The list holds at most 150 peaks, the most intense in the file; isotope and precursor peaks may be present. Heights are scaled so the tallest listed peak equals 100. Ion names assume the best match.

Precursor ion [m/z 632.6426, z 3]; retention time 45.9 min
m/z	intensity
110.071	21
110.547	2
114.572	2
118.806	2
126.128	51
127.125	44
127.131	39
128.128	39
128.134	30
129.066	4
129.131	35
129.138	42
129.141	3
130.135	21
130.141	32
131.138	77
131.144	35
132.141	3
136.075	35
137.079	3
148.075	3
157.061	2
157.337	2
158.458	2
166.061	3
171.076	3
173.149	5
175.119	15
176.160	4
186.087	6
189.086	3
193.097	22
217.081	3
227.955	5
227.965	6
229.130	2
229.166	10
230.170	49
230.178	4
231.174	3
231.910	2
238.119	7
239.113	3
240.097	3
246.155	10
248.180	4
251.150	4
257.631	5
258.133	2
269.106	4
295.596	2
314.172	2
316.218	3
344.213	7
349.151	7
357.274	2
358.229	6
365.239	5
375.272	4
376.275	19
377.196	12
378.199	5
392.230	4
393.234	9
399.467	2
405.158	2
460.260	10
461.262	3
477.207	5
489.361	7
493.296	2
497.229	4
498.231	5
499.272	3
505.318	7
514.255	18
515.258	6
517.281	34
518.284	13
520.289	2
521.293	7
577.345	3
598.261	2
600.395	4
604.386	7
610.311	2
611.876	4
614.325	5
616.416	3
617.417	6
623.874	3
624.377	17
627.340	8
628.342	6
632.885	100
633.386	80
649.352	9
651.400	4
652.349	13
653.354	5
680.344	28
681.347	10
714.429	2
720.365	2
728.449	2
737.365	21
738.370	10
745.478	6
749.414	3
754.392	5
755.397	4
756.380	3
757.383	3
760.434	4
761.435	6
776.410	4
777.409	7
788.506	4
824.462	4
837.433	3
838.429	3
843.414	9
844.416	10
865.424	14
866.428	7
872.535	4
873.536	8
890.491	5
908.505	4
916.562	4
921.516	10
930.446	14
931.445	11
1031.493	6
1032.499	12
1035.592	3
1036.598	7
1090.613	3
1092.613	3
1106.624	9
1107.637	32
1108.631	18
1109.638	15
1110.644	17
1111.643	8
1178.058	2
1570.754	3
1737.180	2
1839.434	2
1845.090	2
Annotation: 131.138 reporter ion | 126.128 reporter ion | 230.170 intact tag | 127.125 reporter ion | 129.138 reporter ion | 128.128 reporter ion | 127.131 reporter ion | 131.144 reporter ion | 136.075 imm(Y) | 129.131 reporter ion | 517.281 b3 | 130.141 reporter ion | 128.134 reporter ion | 680.344 b4 | 737.365 b5 | 110.071 imm(H) | 130.135 reporter ion | 514.255 y4 | 175.119 y1 | 930.446 y8 | 865.424 b6 | 518.284 b3 13C | 652.349 a4 | 377.196 y3 | 931.445 y8 13C | 246.155 y2 | 460.260 b2 | 681.347 b4 13C | 738.370 b5 13C | 843.414 y7 | 627.340 y5 | 866.428 b6 13C | 349.151 internal-YGQ | 515.258 y4 13C | 1031.493 y9 | 628.342 y5 13C | 257.631 y4++ | 653.354 a4 13C | 378.199 y3 13C | 497.229 y4-NH3 | 129.141 reporter ion | 137.079 imm(Y) 13C | 756.380 y6 | 132.141 reporter ion 13C | 837.433 a6 | 757.383 y6 13C | 499.272 b3-H2O | 461.262 b2 13C | 838.429 a6 13C | 231.174 intact tag 13C | 314.172 y5++ | 405.158 internal-TSSE | 229.130 y2-NH3 | 610.311 y5-NH3 | 258.133 y4++ 13C
Rank 1: [TMT6plex]-TEGYGQTSSEIHMAR
Assignment confidence: confident
PTMs: a TMT 6/10/11-plex tag on the N-terminus
Formula: C76[13C]4H127N22[15N]O28S
Backbone bonds with an ion: 13 of 14
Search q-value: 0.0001
Observed mass: 1894.906 Da
Order not fixed by the main ion series: T1-E2

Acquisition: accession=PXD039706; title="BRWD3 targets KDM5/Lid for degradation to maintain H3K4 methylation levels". The material is from Drosophila melanogaster. Conditions of this sample: material: embryos; time: 18-24 h after egg laying; extract: anti-HA immunoprecipitation; mixed conditions: BRWD3-HA IP and Oregon-R control IP, 3 replicates each. Digestion: trypsin. Instrument used: Orbitrap Fusion. Fragmentation used: HCD.